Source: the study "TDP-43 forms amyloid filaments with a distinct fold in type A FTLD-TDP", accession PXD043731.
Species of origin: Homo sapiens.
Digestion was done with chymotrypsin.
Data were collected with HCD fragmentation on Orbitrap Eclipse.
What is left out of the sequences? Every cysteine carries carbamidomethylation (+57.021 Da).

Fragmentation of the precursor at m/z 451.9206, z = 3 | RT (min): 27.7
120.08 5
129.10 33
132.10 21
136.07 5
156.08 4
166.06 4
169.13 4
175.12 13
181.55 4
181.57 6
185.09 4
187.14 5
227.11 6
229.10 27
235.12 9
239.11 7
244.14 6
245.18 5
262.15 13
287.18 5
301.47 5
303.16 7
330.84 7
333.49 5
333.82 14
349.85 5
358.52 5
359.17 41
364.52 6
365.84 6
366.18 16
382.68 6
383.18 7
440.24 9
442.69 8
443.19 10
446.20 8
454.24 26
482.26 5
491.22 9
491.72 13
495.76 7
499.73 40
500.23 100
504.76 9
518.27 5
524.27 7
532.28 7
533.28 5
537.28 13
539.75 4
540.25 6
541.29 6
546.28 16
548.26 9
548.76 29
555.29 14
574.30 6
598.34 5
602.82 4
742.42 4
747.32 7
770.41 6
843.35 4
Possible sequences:
1. SRN(+0.98)SKPVHTTIL (0.98)
Modifications: deamidation on N3; Theoretical neutral mass: 1352.7412 Da; Mass error: -0.9 ppm; Share of listed intensity explained: 25%; Backbone bonds with an ion: 9 of 11; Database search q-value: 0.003; Protein match: Calcium/calmodulin-dependent protein kinase type II subunit alpha (CAMK2A, Q9UQM7); Taxon: Homo sapiens; Neutral mass: 1352.740 Da
Peak annotations: 359.17 = b3, 454.24 = b8++, 132.10 = y1, 546.28 = b10-H2O++, 555.29 = b10++, 504.76 = b9++, 446.20 = b4, 495.76 = b9-H2O++, 574.30 = b5, 227.11 = b2-NH3, 244.14 = b2, 770.41 = b7, 245.18 = y2, 602.82 = b11-H2O++, 742.42 = a7